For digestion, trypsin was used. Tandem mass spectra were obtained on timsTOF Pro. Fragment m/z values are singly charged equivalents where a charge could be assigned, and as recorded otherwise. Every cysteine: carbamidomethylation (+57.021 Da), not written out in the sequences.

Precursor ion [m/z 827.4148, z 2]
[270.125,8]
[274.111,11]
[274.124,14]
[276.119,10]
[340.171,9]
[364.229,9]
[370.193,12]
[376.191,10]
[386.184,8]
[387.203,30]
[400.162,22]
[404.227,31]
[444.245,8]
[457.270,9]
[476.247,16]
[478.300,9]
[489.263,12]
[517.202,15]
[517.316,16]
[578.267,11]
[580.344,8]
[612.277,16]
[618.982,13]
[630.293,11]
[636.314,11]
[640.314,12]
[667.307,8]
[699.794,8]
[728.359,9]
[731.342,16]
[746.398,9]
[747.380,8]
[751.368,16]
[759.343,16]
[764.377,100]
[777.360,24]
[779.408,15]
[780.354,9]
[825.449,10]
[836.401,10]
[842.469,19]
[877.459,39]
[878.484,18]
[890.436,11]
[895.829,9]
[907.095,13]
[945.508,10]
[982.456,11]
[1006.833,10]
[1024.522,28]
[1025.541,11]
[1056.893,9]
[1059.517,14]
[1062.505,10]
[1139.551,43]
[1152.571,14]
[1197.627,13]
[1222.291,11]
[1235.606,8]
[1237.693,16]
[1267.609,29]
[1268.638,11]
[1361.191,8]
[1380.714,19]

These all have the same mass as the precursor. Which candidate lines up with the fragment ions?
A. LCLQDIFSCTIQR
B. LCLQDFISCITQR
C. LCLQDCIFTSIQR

Answer: B

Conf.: 90%
Ions assigned: b2 (274.124), b3 (387.203), y3 (404.227), y4 (517.316), b5-H2O (612.277), b5 (630.293), b6-H2O (759.343), y6 (764.377), b6 (777.360), y7 (877.459), b7 (890.436), y8 (1024.522), y9 (1139.551), y10 (1267.609), y11 (1380.714)